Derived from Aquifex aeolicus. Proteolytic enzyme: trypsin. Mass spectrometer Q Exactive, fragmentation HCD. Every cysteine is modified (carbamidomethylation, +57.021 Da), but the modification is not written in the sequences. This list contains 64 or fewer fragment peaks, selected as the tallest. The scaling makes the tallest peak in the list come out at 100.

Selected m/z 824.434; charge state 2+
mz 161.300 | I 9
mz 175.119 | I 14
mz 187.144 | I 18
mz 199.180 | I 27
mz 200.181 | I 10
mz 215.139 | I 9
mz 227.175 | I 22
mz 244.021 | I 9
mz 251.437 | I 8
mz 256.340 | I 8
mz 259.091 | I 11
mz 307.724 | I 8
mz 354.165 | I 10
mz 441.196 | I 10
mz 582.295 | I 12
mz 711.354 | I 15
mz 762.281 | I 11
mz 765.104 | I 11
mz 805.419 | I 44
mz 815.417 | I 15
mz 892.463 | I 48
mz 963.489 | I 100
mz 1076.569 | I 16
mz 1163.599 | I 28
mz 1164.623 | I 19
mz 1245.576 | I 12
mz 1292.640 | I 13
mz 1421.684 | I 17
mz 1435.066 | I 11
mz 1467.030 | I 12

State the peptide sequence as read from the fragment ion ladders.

At charge 2+, a precursor m/z of 824.434 gives a neutral mass of 1646.853 Da.

Series: y; read from: C-terminus; start: water plus a proton (19.018):
y1 175.119: +156.101 = R
y 805.419: +630.300 = an open gap
y 892.463: +87.044 = S
y 963.489: +71.026 = A
y 1076.569: +113.080 = L/I
y 1163.599: +87.030 = S
y 1292.640: +129.041 = E
y 1421.684: +129.044 = E
How far from the last y ion to MH+? 226.18 = possibly L/I + L/I

Combined: <226.18>EESLAS<630.300>R. These steps give only the mass of each gap. Leu and Ile weigh the same, so both are written L.

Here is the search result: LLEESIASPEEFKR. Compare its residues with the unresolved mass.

LL weighs 226.168, for the gap of 226.18.
PEEFK weighs 630.301, for the gap of 630.300.
Total: 1646.852 Da calculated, 1646.853 Da from the precursor.

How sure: near certain, 99%
Peak identities:
| m/z | ion |
|---|---|
| 175.119 | y1 +R |
| 805.419 | y6 |
| 892.463 | y7 +S |
| 963.489 | y8 +A |
| 1076.569 | y9 +I |
| 1163.599 | y10 +S |
| 582.295 | y10^2 |
| 1292.640 | y11 +E |
| 1421.684 | y12 +E |
| 711.354 | y12^2 |
| 227.175 | b2 +LL |
| 199.180 | a2 |
| 815.417 | prec-18^2 |
| 259.091 | internal EE |
| 200.181 | a2+i |